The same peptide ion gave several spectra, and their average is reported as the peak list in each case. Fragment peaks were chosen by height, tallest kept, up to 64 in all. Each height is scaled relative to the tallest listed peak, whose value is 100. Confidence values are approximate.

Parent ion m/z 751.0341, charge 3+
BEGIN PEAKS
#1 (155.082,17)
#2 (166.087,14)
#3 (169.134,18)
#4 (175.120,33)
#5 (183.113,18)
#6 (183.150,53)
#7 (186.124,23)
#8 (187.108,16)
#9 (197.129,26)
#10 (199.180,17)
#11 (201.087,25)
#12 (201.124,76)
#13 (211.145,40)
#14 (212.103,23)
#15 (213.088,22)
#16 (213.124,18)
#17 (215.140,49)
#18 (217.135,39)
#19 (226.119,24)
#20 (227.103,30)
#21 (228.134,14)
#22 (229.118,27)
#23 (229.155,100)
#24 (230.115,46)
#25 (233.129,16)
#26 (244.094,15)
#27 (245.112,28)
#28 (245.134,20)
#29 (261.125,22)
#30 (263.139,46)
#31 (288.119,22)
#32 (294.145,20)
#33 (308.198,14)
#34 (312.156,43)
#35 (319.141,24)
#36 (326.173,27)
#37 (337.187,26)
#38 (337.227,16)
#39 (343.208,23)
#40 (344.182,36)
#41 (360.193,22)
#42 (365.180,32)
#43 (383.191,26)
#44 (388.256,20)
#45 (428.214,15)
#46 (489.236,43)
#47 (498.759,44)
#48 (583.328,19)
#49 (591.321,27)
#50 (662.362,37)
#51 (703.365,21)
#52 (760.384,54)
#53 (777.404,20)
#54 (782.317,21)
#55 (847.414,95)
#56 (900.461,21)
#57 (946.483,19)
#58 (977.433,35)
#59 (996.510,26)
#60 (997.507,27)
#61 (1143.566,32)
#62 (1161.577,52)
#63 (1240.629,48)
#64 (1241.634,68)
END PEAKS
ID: E[Glu->pyro-Glu]LSAEGFNFIGTGVSGGEEGALK (prob. 90%)
PTMs: cyclisation to pyroglutamate on E1 | Calculated monoisotopic mass: 2250.0804 Da | Bond coverage: 9 of 22 | Protein's organism: Escherichia coli | Order not shown by the fragments: E1-S3, E5-F9, G11-G13, G17-E19, G20-K23
Peak identities:
847.414: y9
760.384: y8
1161.577: y13
312.156: b3
977.433: b9
365.180: b4-H2O
1143.566: y13-H2O
383.191: b4
197.129: a2
319.141: GFN internal
288.119: SAE internal
703.365: y7
294.145: b3-H2O
388.256: y4
946.483: y10
244.094: GGE internal

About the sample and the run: Sample species: Escherichia coli. Ion dissociation was performed by HCD.